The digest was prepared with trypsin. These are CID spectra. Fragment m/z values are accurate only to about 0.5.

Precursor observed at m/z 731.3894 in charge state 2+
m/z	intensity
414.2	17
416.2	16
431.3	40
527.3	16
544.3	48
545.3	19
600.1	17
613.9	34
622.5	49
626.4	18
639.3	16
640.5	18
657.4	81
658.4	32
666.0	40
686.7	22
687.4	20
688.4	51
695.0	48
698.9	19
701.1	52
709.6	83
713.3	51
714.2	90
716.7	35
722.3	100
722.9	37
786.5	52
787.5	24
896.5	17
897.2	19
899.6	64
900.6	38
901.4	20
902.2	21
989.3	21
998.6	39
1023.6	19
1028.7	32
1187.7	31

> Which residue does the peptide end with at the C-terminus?
The residue is lysine (K).

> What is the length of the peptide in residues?
A total of 12 residues.

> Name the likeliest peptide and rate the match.
1. MSNTELELLRQK: confident

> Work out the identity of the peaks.
431.3 = y3+, 544.3 = y4+, 657.4 = y5+, 786.5 = y6+, 899.6 = y7+, 1028.7 = y8+, 622.5 = y10++, 666.0 = y11++, 1187.7 = b10+, 414.2 = y3-NH3+, 527.3 = y4-NH3+, 640.5 = y5-NH3+, 416.2 = b4-H2O+, 722.3 = precursor-H2O++, 658.4 = y5+ isotope, 787.5 = y6+ isotope, 900.6 = y7+ isotope